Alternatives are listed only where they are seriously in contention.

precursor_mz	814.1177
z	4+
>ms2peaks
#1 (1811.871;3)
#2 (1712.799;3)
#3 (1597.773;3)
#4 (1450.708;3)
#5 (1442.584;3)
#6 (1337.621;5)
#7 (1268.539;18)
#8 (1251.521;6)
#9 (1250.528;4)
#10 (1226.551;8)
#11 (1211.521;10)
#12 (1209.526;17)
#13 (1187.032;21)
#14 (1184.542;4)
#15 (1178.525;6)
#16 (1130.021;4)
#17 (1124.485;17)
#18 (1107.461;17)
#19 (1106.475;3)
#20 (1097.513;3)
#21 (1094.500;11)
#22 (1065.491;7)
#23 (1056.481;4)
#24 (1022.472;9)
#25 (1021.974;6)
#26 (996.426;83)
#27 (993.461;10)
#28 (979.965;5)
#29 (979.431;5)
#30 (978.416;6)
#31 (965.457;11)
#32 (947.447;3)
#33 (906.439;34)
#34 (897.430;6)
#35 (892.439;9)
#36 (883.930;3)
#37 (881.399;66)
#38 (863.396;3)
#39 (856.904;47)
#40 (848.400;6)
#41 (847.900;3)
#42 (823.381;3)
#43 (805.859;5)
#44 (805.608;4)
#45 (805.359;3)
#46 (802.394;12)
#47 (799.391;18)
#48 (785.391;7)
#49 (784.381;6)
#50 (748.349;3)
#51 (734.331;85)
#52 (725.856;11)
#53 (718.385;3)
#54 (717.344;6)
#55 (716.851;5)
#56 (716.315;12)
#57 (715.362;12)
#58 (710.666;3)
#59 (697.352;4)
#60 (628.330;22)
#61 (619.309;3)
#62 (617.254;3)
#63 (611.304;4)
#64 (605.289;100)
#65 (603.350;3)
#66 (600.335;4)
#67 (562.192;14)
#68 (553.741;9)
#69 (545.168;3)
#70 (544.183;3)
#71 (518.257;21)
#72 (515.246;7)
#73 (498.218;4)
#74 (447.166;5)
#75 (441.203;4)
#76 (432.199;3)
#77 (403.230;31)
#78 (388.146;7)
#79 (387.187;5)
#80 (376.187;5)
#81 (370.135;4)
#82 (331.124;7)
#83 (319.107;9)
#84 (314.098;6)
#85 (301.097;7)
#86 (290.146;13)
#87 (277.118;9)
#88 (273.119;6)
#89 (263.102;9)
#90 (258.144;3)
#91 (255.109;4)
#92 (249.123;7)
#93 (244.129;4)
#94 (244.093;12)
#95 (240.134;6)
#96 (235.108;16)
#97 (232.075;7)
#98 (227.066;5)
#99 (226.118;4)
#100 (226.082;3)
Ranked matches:
  KEEQLSSYEDKLFDVC[Propionamide]GSQDFESDLDR: very likely
Matched intensity: 89% | Bond coverage: 24 of 26 | Protein: DNA repair protein RAD50 (RAD50, Q92878) | Residues: 618-644 | Organism: Homo sapiens | Neutral mass: 3252.442 Da | Order not fixed by the main ion series: K1-E2, D26-R27
Ions assigned:
int(C[Propionamide]G) 232.08
int(FD-CO) 235.11
b2-H2O 240.13
int(QD) 244.09
int(DK) 244.13
b4-H2O++ 249.12
b2 258.14
int(FD) 263.10
y2-NH3 273.12
int(FE) 277.12
y2 290.15
int(C[Propionamide]GS-H2O) 301.10
int(C[Propionamide]GS) 319.11
int(SQD) 331.12
int(LFD) 376.19
b3 387.19
int(GSQD) 388.15
y3 403.23
y7-H2O++ 432.20
y7++ 441.20
int(C[Propionamide]GSQ) 447.17
b4-NH3 498.22
b4 515.25
y4 518.26
y9-H2O++ 553.74
a5 600.34
y5 605.29
b5-NH3 611.30
b5 628.33
b6-H2O 697.35
b18+++ 710.67
b6 715.36
y6-H2O 716.32
b12-H2O++ 716.85
b12-NH3++ 717.34
b12++ 725.86
y6 734.33
b7-H2O 784.38
b13++ 799.39
b7 802.39
b14-H2O++ 847.90
b14-H2O++ iso1 848.40
b14++ 856.90
y7-H2O 863.40
y7 881.40
b15-H2O++ 897.43
b15++ 906.44
b8-H2O 947.45
b8 965.46
y8-H2O 978.42
b16++ 993.46
y8 996.43
b17++ 1021.97
b17++ iso1 1022.47
b18-H2O++ 1056.48
b18++ 1065.49
b9 1094.50
y9-H2O 1106.48
y9-NH3 1107.46
y9 1124.49
b20-NH3++ 1178.53
b20++ 1187.03
b10 1209.53
y10 1211.52
y11-H2O 1250.53
y11-NH3 1251.52
y11 1268.54
b11 1337.62
y12 1442.58
b12 1450.71
b13 1597.77
b14 1712.80
b15 1811.87

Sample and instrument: The sample comes from Homo sapiens. Sample details: material: purified recombinant MRN complex with ATM and DNA; strain: Expi293F (expression host); treatment: BS3 crosslinking with 80 bp dsDNA, ATP and ATM; extract: in-gel trypsin digest. The sample was digested using trypsin. Which instrument? Orbitrap Exploris 480. Charge deconvolution was applied to those fragments whose charge was readable.